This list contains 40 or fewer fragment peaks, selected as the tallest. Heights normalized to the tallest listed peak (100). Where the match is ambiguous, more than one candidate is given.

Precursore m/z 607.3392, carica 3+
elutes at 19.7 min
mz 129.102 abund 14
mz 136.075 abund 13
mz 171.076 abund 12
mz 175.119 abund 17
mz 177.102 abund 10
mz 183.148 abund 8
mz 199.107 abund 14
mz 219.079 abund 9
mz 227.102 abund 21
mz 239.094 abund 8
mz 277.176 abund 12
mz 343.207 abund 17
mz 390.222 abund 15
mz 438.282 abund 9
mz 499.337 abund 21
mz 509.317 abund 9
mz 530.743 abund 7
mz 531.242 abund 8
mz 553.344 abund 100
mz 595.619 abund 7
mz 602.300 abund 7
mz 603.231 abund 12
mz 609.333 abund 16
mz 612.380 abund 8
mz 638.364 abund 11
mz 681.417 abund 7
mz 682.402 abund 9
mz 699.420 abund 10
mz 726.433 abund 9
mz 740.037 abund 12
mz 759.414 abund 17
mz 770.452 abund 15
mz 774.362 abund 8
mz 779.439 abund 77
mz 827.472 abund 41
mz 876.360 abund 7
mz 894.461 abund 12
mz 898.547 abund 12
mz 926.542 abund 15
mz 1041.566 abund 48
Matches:
1. IRTLGASAGVDPEPLPAR: very strong
PTMs: none
Theoretical neutral mass: 1818.9952 Da
Precursor error: +0.3 ppm
Share of listed intensity explained: 64%
Backbone bonds with an ion: 9 of 17
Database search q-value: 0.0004
Source protein: Stomatin/prohibitin-related protein (CCNA_02619, A0A0H3CA87)
Residues: 60-77
Taxon: Caulobacter vibrioides
Order not fixed by the main ion series: I1-A6, P12-E13, P14-L15, P16-A17
Ion assignments:
  175.12 y1
  199.11 internal PE-CO
  227.10 internal PE
  277.18 y5++
  343.21 y3
  390.22 y7++
  438.28 y4-H2O
  553.34 y5
  612.38 b6
  699.42 b7
  770.45 b8
  779.44 y7
  827.47 b9
  894.46 y8
  898.55 a10
  926.54 b10
  1041.57 b11

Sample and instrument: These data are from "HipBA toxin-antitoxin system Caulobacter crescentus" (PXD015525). Taxonomy: Caulobacter vibrioides NA1000. Digested with trypsin. Setup: Q Exactive, HCD.